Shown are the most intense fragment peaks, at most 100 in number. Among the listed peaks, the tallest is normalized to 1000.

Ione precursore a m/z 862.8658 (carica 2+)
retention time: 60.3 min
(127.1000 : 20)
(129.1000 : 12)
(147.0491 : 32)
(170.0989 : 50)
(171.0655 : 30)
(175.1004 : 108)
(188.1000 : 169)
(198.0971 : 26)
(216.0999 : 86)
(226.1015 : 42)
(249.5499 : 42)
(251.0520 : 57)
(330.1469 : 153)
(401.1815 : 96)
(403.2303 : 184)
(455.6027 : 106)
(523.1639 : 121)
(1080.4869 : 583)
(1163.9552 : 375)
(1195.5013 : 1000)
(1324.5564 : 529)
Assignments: a2+ 188.10, b2+ 216.10, b3+ 330.15, b4+ 401.18, y3+ 403.23, y9+ 1080.49, y10+ 1195.50, y11+ 1324.56
Top hit: [+57.0215]-SANAEDAQEFSDVER
Assignment confidence: very weak

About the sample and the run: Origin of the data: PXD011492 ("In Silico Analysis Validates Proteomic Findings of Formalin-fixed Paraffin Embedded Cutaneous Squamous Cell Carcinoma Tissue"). The biological material was derived from Homo sapiens. Conditions of this sample: material: skin tissue, formalin-fixed paraffin-embedded, laser-capture microdissected; clinical group: cutaneous squamous cell carcinoma tumor. Proteins were cut into peptides with trypsin. Spectra from LTQ Orbitrap.